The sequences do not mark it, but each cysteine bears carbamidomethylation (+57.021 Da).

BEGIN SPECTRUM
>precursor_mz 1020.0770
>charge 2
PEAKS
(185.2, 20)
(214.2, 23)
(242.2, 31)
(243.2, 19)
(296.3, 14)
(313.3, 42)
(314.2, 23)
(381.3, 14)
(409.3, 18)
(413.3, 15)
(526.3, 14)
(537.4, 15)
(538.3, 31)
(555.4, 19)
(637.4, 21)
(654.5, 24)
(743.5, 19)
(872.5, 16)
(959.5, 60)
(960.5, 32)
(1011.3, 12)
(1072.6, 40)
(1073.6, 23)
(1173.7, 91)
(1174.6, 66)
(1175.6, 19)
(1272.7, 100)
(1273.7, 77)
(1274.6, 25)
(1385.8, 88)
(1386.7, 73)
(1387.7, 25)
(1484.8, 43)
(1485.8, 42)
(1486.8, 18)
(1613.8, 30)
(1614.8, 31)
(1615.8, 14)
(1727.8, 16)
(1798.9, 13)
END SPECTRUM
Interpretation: QLALEVIVTLSETAAAMLR[Label:13C(6)15N(4)] (0.99)
Mods: a heavy SILAC label on R19
Elemental formula: C83[13C]6H157N19[15N]4O28S
Theoretical neutral mass: 2038.1372 Da
Mass error: +1.1 ppm
Bond coverage: 12 of 18
Protein's organism: Homo sapiens
Precursor neutral mass: 2038.139 Da
Order not shown by the fragments: Q1-L2, T13-L18
Peaks accounted for: y(1) at 185.2, y(7) at 743.5, y(8) at 872.5, y(9) at 959.5, y(10) at 1072.6, y(11) at 1173.7, y(12) at 1272.7, y(13) at 1385.8, y(14) at 1484.8, y(15) at 1613.8, b(2) at 242.2, b(3) at 313.3, b(5) at 555.4, b(6) at 654.5, b(3)-NH3 at 296.3, b(4)-NH3 at 409.3, b(5)-H2O at 537.4, b(5)-NH3 at 538.3, b(6)-NH3 at 637.4, a(2) at 214.2, precursor-H2O++ at 1011.3, y(9) M+1 at 960.5, y(10) M+1 at 1073.6, y(11) M+1 at 1174.6, y(12) M+1 at 1273.7, y(13) M+1 at 1386.7, y(14) M+1 at 1485.8, y(15) M+1 at 1614.8

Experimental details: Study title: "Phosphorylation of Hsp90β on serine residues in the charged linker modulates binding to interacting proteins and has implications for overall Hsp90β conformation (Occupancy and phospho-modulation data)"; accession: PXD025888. The analysed material came from Homo sapiens. Instrument | Orbitrap Fusion. Low-resolution MS/MS; allow 0.5 m/z on fragment masses.